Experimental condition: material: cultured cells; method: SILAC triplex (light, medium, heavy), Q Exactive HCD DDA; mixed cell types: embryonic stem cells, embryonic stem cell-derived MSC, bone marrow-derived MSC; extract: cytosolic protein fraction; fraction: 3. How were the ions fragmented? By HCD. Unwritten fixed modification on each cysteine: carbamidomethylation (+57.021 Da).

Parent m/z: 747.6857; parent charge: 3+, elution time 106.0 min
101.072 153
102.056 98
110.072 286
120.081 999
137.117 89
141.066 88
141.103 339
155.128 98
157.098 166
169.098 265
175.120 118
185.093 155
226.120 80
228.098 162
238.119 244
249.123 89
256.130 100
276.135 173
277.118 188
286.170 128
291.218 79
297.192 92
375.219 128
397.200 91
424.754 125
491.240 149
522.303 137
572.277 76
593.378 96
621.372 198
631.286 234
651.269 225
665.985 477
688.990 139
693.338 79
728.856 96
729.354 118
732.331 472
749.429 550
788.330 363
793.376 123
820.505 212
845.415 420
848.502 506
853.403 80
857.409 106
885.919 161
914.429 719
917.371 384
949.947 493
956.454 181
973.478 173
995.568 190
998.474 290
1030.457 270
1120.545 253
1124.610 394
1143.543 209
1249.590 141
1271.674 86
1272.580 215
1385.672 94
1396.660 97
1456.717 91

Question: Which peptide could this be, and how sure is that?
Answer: ASSPAGGGAEALELLEHCGVCR
Confidence in the match: very strong, 99%
Other contenders: nothing close

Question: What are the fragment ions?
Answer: 102.06 imm. E; 110.07 imm. H; 141.07 b2-H2O; 175.12 y1; 226.12 int. PAG; 228.10 b3-H2O; 238.12 int. SPA-H2O; 256.13 int. SPA; 491.24 y4; 572.28 y9++; 651.27 y5; 665.99 y19+++; 693.34 y11++; 728.86 y12++; 729.35 y12++ 13C; 788.33 y6; 793.38 y13++; 857.41 y15++; 885.92 y16++; 914.43 y17++; 917.37 y7; 949.95 y18++; 998.47 y19++; 1030.46 y8; 1143.54 y9; 1272.58 y10; 1385.67 y11; 1456.72 y12